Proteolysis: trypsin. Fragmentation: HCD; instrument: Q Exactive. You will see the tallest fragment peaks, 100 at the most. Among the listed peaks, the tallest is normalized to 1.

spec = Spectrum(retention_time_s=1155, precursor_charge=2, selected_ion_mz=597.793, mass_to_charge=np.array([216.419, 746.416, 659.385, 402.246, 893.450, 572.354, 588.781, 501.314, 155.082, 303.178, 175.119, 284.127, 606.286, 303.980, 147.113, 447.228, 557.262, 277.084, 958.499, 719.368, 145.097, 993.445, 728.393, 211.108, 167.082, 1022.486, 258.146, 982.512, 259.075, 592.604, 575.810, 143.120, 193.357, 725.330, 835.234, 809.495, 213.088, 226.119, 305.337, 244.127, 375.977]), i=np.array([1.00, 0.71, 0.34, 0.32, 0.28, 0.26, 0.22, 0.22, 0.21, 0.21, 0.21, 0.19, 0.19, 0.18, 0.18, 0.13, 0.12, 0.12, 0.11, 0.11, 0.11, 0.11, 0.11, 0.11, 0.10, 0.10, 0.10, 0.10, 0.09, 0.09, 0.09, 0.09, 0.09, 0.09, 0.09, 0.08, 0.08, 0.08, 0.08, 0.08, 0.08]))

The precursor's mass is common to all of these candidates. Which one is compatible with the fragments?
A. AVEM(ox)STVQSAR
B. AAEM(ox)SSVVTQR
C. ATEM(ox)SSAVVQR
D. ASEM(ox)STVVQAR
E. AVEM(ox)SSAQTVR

ATEM(ox)SSAVVQR, option C. Count the b and y ions that match: 1 for A, 2 for B, 10 for C, 2 for D and 1 for E.

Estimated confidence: confident
Annotation:
a2+: 145.097
b2-H2O+: 155.082
y1+: 175.119
internal SAV: 258.146
internal EM(ox)-H2O: 259.075
internal EM(ox): 277.084
b3-H2O+: 284.127
y2+: 303.178
y3+: 402.246
y8++: 447.228
y4+: 501.314
y5+: 572.354
y6+: 659.385
y7+: 746.416
y8+: 893.450
y9-CH4SO+: 958.499
y9+: 1022.486